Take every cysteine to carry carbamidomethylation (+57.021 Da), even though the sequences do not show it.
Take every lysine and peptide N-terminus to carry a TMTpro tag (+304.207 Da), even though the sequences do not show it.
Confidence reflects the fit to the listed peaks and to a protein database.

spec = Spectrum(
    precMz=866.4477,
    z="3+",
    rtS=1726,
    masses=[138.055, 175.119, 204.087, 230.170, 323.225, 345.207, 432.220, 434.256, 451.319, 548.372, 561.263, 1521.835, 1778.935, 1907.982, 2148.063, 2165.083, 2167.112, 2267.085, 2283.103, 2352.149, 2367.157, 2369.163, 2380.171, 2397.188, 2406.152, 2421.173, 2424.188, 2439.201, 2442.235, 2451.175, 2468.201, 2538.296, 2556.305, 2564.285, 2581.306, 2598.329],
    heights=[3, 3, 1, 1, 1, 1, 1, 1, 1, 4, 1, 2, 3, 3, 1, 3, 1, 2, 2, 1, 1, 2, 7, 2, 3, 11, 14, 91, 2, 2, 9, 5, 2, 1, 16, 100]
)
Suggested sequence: EQEEQERLEKEEQER, 90%
PTMs: only the fixed ones | Elemental formula: C95[13C]14H179N27[15N]4O41 | Precursor mass error: -0.5 ppm | Bond coverage: 4 of 14 | Taxon: Rattus norvegicus | Observed mass: 2596.321 Da
Marked peaks:
| m/z | ion |
|---|---|
| 175.12 | y1 |
| 432.22 | y3 |
| 434.26 | b1 |
| 561.26 | y4 |
| 2406.15 | b14-NH3 |

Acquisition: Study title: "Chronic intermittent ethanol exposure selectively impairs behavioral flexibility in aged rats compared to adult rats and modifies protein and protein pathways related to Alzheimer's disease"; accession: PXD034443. In terms of species, the sample is from Rattus norvegicus. The proteins underwent trypsin digestion. Spectrometer: Q Exactive HF.